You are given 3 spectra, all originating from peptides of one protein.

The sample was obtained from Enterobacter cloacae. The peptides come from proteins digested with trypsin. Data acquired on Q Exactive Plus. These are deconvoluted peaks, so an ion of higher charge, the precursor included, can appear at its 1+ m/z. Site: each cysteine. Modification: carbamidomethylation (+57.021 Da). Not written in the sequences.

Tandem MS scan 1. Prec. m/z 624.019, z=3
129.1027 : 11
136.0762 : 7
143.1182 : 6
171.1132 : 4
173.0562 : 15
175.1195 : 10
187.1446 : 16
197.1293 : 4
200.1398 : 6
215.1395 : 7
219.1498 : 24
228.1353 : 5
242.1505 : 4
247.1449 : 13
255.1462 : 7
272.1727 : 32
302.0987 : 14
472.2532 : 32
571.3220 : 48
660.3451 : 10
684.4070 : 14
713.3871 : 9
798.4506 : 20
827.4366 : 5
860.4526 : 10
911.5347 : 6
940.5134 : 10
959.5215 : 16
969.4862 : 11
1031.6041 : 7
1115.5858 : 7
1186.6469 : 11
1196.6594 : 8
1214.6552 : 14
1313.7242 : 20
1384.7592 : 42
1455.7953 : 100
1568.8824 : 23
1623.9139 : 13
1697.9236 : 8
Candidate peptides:
  FVLGEKGEVLNIVAEPR - 0.99
Annotation:
y1 +R: 175.1195
y2 +P: 272.1727
y4 +AE: 472.2532
y5 +V: 571.3220
y6 +I: 684.4070
y7 +N: 798.4506
y8 +L: 911.5347
y11 +GEV: 1196.6594
y15: 1623.9139
b2 +FV: 247.1449
b8: 860.4526
b9 +V: 959.5215
b11 +LN: 1186.6469
y2-NH3: 255.1462
a2: 219.1498
LG-CO internal: 143.1182
LG internal: 171.1132
LN-CO internal: 200.1398
LN internal: 228.1353

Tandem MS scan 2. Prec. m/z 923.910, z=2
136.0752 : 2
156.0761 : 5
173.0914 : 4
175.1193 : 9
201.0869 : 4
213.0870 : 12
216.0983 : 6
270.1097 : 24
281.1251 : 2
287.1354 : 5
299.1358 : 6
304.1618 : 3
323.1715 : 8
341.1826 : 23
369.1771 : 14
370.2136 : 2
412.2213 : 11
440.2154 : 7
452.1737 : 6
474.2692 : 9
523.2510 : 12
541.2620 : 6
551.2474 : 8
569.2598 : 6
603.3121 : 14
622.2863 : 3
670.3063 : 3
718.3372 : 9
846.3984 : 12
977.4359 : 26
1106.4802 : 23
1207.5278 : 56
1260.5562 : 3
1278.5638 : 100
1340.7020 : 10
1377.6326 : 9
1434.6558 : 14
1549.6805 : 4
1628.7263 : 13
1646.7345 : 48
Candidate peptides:
  EAPDGVATEMQDEGLER - 0.99
Annotation:
y1 +R: 175.1193
y2 +E: 304.1618
y4 +GL: 474.2692
y5 +E: 603.3121
y6 +D: 718.3372
y7 +Q: 846.3984
y8 +M: 977.4359
y9 +E: 1106.4802
y10 +T: 1207.5278
y11 +A: 1278.5638
y12 +V: 1377.6326
y13 +G: 1434.6558
y14 +D: 1549.6805
y15 +P: 1646.7345
b2 +EA: 201.0869
b6: 569.2598
y2-NH3: 287.1354
y11-H2O: 1260.5562
y15-H2O: 1628.7263
b5-H2O: 452.1737
b6-H2O: 551.2474
b7-H2O: 622.2863
a2: 173.0914
a6: 541.2620
PD internal: 213.0870
PDG internal: 270.1097
PDGV internal: 369.1771
PDGVA internal: 440.2154

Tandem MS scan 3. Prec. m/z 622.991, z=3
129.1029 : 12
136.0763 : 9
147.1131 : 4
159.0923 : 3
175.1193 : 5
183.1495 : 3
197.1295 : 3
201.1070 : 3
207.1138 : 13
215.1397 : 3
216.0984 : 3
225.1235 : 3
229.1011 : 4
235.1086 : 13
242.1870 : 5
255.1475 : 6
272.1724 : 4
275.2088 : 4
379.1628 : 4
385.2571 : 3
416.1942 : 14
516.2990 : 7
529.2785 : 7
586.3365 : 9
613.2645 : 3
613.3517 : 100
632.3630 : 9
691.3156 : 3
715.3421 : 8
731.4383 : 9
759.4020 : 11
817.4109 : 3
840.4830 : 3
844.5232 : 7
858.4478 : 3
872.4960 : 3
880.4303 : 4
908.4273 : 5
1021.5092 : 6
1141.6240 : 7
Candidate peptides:
  SFTNYLPGFNIPMLPR - 0.99
Annotation:
y1 +R: 175.1193
y2 +P: 272.1724
y3 +L: 385.2571
y4 +M: 516.2990
y5 +P: 613.3517
y7 +NI: 840.4830
y10 +PGF: 1141.6240
b2 +SF: 235.1086
b5 +TNY: 613.2645
b8 +LPG: 880.4303
y2-NH3: 255.1475
a2: 207.1138
PM-CO internal: 201.1070
TN internal: 216.0984
PM internal: 229.1011
TNY internal: 379.1628
PGFN internal: 416.1942
PGFNI internal: 529.2785
imm. Y: 136.0763

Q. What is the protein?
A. Exoribonuclease 2 (rnb, A0A7H8UG99).

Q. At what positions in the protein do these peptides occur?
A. EAPDGVATEMQDEGLER (173-189), SFTNYLPGFNIPMLPR (249-264), FVLGEKGEVLNIVAEPR (366-382).

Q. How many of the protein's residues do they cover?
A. Sequence coverage is 8% (50 of 644 residues).